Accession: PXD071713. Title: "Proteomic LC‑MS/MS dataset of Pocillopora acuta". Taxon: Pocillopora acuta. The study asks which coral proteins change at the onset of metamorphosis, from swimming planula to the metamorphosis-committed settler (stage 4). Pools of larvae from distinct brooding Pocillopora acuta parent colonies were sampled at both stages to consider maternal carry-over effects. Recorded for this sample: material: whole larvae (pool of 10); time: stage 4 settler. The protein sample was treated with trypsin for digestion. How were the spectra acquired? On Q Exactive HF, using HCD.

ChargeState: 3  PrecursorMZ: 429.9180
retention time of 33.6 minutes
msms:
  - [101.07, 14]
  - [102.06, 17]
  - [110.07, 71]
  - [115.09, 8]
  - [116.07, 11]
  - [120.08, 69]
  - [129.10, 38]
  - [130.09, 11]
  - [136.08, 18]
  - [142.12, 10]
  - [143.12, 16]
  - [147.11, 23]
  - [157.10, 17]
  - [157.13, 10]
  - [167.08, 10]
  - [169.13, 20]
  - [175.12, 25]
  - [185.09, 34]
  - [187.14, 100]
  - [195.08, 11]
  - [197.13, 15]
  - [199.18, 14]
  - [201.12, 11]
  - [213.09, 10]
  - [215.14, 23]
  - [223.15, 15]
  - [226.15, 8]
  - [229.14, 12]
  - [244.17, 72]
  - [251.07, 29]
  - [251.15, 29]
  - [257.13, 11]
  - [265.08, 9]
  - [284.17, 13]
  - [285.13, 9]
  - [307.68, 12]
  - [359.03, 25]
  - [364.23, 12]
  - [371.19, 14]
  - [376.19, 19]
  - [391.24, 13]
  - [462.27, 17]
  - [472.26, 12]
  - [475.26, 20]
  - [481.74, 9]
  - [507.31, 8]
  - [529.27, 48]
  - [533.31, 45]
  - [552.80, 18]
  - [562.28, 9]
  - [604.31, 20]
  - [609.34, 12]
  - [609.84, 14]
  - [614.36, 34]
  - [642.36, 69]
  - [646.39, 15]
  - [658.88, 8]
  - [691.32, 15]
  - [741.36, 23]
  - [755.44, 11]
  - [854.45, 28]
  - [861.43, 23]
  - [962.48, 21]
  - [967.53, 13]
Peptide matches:
1. SRVEGLLAAFPK, probability 99%
PTMs: none
Theoretical neutral mass: 1286.7347 Da
Error: -1.9 ppm
Bond coverage: 7 of 11
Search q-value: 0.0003
Residues the ladder does not order: S1-G5
Identified fragments: 147.11 y1, 244.17 y2, 391.24 y3, 462.27 y4, 533.31 y5, 646.39 y6, 529.27 b5, 642.36 b6, 755.44 b7, 129.10 y1-H2O, 130.09 y1-NH3, 226.15 y2-H2O, 614.36 a6, 102.06 immonium E, 120.08 immonium F
Likely interfering peptide: TIITGIEMFHK, 3+, precursor 430.57. Ions: 215.14 b2, 284.17 y2, 562.28 y4, 691.32 y5, 861.43 y7, 962.48 y8